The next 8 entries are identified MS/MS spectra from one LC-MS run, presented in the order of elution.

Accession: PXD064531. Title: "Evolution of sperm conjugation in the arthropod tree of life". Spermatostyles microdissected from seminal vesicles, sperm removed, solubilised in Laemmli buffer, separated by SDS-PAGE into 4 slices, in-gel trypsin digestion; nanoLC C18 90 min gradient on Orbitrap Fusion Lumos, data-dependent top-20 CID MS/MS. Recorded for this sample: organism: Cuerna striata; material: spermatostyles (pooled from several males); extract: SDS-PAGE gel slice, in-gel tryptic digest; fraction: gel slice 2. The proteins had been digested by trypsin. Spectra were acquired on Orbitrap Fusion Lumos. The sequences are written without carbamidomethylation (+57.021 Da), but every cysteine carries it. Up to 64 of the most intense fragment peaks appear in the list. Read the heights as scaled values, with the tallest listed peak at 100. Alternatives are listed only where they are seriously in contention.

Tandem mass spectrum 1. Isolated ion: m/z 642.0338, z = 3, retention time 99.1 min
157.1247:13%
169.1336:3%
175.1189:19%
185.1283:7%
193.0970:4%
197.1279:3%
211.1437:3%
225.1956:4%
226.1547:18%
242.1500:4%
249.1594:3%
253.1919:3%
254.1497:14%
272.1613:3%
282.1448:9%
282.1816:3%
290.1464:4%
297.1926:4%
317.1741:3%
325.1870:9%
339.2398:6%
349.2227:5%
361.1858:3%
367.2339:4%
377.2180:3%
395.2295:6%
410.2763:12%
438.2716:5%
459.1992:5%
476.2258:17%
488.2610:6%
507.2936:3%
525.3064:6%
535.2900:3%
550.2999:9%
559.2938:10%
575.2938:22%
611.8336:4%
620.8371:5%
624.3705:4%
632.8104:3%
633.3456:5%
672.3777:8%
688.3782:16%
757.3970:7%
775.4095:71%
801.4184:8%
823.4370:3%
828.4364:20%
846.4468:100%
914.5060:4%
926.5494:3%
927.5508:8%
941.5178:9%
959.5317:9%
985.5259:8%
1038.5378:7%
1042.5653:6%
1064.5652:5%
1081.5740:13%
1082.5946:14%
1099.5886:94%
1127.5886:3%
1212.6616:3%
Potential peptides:
- ISSVQTIIPALELANAQR	0.90
Source protein: Heat shock protein 60 (g.30881, A0A1B6GGG3)
Measured neutral mass: 1923.080 Da
Assigned peaks: 175.1189: y1, 488.2610: y4, 559.2938: y5, 672.3777: y6, 801.4184: y7, 914.5060: y8, 1082.5946: y10

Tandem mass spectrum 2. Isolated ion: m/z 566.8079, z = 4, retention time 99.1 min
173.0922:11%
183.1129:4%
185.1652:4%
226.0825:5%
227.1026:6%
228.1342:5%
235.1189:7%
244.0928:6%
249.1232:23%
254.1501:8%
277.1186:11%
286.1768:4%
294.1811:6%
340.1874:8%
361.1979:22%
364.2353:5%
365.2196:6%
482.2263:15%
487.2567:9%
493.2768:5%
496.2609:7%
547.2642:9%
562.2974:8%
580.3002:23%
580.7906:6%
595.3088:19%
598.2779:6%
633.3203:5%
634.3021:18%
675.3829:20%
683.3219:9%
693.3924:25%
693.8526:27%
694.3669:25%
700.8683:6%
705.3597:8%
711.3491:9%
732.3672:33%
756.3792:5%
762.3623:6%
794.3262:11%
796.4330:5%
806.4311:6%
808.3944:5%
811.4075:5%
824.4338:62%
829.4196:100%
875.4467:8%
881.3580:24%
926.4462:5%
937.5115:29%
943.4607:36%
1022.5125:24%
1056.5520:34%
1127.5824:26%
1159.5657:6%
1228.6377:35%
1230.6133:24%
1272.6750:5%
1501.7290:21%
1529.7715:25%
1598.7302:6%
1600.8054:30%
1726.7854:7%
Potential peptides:
- LLHESLMLVTALNPHIGYDK	0.99
Source protein: Fumarase C C-terminal domain-containing protein (g.31437, A0A1B6FWX4)
Measured neutral mass: 2263.202 Da
Assigned peaks: 173.0922: TA internal, 228.1342: LN internal, 235.1189: PH internal, 286.1768: TAL internal, 364.2353: b3, 482.2263: y4, 493.2768: b4, 580.3002: b5, 595.3088: y5, 675.3829: b6-H2O, 693.3924: b6, 732.3672: y6, 796.4330: a7, 806.4311: b7-H2O, 811.4075: y7-H2O, 824.4338: b7, 829.4196: y7, 926.4462: y8-NH3, 937.5115: b8, 943.4607: y8, 1056.5520: y9, 1127.5824: y10, 1228.6377: y11

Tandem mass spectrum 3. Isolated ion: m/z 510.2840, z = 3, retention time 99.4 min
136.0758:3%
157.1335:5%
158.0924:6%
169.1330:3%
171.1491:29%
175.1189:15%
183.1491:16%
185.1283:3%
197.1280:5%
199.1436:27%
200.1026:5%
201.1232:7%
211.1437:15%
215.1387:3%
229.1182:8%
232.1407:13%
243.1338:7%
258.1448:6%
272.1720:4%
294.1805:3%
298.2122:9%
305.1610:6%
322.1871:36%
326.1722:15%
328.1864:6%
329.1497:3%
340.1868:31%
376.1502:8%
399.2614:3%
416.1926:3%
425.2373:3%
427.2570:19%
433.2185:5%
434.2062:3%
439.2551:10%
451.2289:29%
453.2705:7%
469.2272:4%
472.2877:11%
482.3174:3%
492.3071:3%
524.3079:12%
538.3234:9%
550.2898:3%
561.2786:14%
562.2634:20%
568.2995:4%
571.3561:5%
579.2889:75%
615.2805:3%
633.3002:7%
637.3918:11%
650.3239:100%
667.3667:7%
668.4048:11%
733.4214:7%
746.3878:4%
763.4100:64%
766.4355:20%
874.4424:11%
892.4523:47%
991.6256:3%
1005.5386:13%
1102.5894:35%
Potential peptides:
- VVVEPLELAQEFR	0.99
Source protein: NADH dehydrogenase [ubiquinone] iron-sulfur protein 3, mitochondrial (g.18776, A0A1B6ERE2)
Measured neutral mass: 1527.830 Da
Assigned peaks: 157.1335: LA-CO internal, 158.0924: y1-NH3, 171.1491: a2, 175.1189: y1, 183.1491: PL-CO internal, 185.1283: LA internal, 199.1436: b2, 200.1026: AQ internal, 201.1232: VE-CO internal, 211.1437: PL internal, 215.1387: LE-CO internal, 229.1182: VE internal, 243.1338: LE internal, 298.2122: b3, 305.1610: y2-NH3, 322.1871: y2, 326.1722: VEP internal, 328.1864: VVE internal, 340.1868: EPL internal, 399.2614: a4, 425.2373: VVEP internal, 427.2570: b4, 433.2185: y3-H2O, 434.2062: y3-NH3, 439.2551: VEPL internal, 451.2289: y3, 453.2705: PLEL internal, 469.2272: EPLE internal, 524.3079: b5, 561.2786: y4-H2O, 562.2634: y4-NH3, 579.2889: y4, 633.3002: y5-NH3, 637.3918: b6, 650.3239: y5, 746.3878: y6-NH3, 763.4100: y6, 766.4355: b7, 874.4424: y7-H2O, 892.4523: y7, 1005.5386: y8, 1102.5894: y9

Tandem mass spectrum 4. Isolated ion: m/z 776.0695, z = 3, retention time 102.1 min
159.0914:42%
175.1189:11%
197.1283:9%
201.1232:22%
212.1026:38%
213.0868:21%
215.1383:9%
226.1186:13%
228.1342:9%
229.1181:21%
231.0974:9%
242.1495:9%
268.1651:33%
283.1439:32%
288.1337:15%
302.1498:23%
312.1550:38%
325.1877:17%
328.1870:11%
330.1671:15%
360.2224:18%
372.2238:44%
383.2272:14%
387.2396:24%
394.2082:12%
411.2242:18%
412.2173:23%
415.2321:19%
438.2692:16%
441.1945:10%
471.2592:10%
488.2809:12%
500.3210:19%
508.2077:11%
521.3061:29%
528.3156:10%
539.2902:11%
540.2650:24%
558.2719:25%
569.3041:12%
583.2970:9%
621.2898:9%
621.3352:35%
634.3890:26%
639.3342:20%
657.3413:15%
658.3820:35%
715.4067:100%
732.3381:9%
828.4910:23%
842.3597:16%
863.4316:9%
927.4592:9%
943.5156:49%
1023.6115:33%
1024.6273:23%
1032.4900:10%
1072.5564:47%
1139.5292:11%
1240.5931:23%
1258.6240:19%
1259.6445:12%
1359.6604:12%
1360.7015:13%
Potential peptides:
- ETVVEVPNVTWEDIGGLQNVK	0.99
Source protein: vesicle-fusing ATPase (g.33292, A0A1B6FUT9)
Measured neutral mass: 2325.187 Da
Assigned peaks: 159.0914: Imm-W, 197.1283: VP internal, 201.1232: TV internal, 212.1026: PN internal, 213.0868: b2-H2O, 228.1342: IGG internal, 229.1181: VE internal, 231.0974: b2, 242.1495: LQ internal, 288.1337: TW internal, 312.1550: b3-H2O, 328.1870: VVE internal, 330.1671: b3, 360.2224: y3, 411.2242: b4-H2O, 412.2173: PNVT internal, 471.2592: y4-NH3, 488.2809: y4, 540.2650: b5-H2O, 558.2719: b5, 639.3342: b6-H2O, 657.3413: b6, 658.3820: y6, 715.4067: y7, 828.4910: y8, 943.5156: y9, 1072.5564: y10, 1258.6240: y11

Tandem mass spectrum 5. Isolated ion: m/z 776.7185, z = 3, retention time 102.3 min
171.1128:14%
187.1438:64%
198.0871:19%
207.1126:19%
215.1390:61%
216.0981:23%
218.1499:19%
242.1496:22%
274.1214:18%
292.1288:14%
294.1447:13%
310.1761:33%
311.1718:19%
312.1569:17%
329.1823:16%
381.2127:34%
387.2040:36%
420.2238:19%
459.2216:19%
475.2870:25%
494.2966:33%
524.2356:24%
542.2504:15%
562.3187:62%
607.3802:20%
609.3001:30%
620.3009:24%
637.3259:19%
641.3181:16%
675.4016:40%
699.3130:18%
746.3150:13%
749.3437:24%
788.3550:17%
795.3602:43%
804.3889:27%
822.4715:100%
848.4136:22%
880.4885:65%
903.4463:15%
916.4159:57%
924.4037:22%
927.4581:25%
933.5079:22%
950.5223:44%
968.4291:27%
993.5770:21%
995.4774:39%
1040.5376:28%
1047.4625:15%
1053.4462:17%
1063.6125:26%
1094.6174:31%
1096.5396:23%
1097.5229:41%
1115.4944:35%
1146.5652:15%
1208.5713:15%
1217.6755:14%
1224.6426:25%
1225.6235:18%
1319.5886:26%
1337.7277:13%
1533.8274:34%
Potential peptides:
- VAMQDATAQMAM[+15.9949]LQFISSGLAK	0.95
Source protein: Aconitase/3-isopropylmalate dehydratase large subunit alpha/beta/alpha domain-containing protein (g.37027, A0A1B6EQJ4)
Measured neutral mass: 2327.134 Da
Assigned peaks: 171.1128: b2, 218.1499: y2, 242.1496: GLA internal, 475.2870: y5, 562.3187: y6, 675.4016: y7, 699.3130: b7-H2O, 788.3550: b8, 822.4715: y8, 916.4159: b9, 933.5079: y9-NH3, 950.5223: y9, 1047.4625: b10, 1063.6125: y10
Further peaks fit a co-eluting peptide: QSLETICLLLAYK (2+, m/z 776.43): 216.0981: b2, 310.1761: y2, 329.1823: b3, 381.2127: y3, 494.2966: y4, 607.3802: y5, 880.4885: y7, 993.5770: y8

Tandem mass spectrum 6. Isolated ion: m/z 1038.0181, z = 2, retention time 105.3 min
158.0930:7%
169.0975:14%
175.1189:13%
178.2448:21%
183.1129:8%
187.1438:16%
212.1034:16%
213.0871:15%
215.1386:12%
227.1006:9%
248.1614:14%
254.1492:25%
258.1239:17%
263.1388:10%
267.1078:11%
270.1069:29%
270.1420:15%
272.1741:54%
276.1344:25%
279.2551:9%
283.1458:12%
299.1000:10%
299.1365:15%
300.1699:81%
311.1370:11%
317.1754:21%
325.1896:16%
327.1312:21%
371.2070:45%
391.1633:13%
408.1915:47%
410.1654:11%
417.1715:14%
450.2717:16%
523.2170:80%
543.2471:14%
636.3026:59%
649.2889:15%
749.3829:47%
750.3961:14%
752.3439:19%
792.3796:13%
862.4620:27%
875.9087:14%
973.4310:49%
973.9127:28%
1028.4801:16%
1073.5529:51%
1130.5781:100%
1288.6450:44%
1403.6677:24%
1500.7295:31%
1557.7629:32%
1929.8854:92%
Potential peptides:
- IWAFGPDGTGPNLLIDCTK	0.99
Source protein: Tr-type G domain-containing protein (g.30606, A0A1B6FPH2)
Measured neutral mass: 2074.022 Da
Assigned peaks: 212.1034: PN internal, 213.0871: PD internal, 248.1614: y2, 258.1239: WA internal, 270.1069: GPD internal, 272.1741: a2, 276.1344: AFG internal, 300.1699: b2, 327.1312: GPDG internal, 371.2070: b3, 391.1633: y3-NH3, 408.1915: y3, 523.2170: y4, 636.3026: y5, 749.3829: y6, 862.4620: y7, 1073.5529: y9, 1130.5781: y10, 1288.6450: y12, 1403.6677: y13, 1500.7295: y14, 1557.7629: y15

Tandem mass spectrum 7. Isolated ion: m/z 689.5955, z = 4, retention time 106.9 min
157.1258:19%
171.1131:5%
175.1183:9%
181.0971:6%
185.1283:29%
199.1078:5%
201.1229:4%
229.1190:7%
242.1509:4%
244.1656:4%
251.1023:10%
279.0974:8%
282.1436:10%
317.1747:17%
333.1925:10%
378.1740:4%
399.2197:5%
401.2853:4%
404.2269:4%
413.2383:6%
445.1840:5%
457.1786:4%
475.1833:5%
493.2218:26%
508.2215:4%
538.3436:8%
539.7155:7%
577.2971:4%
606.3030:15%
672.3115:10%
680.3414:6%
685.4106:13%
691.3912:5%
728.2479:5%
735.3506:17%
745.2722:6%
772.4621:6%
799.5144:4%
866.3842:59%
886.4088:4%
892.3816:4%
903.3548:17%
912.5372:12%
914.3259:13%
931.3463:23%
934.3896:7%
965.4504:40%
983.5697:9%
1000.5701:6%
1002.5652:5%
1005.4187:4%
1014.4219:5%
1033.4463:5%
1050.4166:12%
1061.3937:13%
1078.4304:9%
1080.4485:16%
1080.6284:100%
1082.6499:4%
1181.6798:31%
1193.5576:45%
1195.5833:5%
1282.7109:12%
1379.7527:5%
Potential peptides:
- QM[+15.9949]HM[+15.9949]ANWFIANPTTPANLFHILR	0.99
Measured neutral mass: 2754.353 Da
Assigned peaks: 175.1183: y1, 401.2853: y3, 457.1786: b7-H2O 2+, 538.3436: y4, 539.7155: b8 2+, 685.4106: y5, 728.2479: b6-NH3, 745.2722: b6, 903.3548: a7, 912.5372: y7, 914.3259: b7-NH3, 931.3463: b7, 983.5697: y8, 1014.4219: b8-CH4SO, 1050.4166: a8, 1061.3937: b8-NH3, 1078.4304: b8, 1080.6284: y9, 1181.6798: y10, 1282.7109: y11, 1379.7527: y12

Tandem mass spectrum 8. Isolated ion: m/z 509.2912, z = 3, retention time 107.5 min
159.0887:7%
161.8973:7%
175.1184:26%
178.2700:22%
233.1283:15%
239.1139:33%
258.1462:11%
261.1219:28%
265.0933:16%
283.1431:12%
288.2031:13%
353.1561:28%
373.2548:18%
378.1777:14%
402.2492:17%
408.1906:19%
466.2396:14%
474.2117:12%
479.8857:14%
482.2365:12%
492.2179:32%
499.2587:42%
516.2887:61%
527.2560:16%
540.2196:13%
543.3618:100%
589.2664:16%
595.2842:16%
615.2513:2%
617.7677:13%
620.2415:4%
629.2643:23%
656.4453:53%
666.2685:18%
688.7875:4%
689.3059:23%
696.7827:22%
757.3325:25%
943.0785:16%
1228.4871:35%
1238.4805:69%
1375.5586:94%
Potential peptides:
- EEGLEAQLLGIVVR	0.90
Source protein: AAA+ ATPase domain-containing protein (g.17848, A0A1B6FB23)
Measured neutral mass: 1524.852 Da
Assigned peaks: 175.1184: y1, 373.2548: y3, 543.3618: y5, 656.4453: y6, 757.3325: b7